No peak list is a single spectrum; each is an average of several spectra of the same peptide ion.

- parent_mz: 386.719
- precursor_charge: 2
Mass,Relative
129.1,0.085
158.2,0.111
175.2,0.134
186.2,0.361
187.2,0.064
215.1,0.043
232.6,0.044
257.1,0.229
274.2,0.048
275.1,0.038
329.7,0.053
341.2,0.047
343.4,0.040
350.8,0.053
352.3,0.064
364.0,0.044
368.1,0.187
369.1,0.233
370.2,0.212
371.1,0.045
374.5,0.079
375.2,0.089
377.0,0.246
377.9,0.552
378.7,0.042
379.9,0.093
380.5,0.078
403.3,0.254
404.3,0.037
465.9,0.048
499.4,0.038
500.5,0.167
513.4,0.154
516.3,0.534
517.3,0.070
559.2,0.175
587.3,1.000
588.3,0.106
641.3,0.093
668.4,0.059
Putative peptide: NAAIEVR
Confidence in the match: 99%
PTMs: none | Chemical formula: C32H57N11O11 | Calculated mass: 771.4239 Da | Explained intensity: 60% | Taxon: Schizosaccharomyces pombe
Peak identities: a2 or y1-NH3 at 158.2, y1 at 175.2, b2 at 186.2, b3 at 257.1, y2 at 274.2, y6++ at 329.7, b4-H2O at 352.3, prec-H2O++ at 377.9, y3 at 403.3, y3 isotope at 404.3, y4 at 516.3, y4 isotope at 517.3, y5 at 587.3, y5 isotope at 588.3, y6-NH3 at 641.3

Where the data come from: In terms of species, the sample is from Schizosaccharomyces pombe. For these spectra the fragmentation method was CID. Fragments were measured at unit resolution, so match them within 0.5 m/z.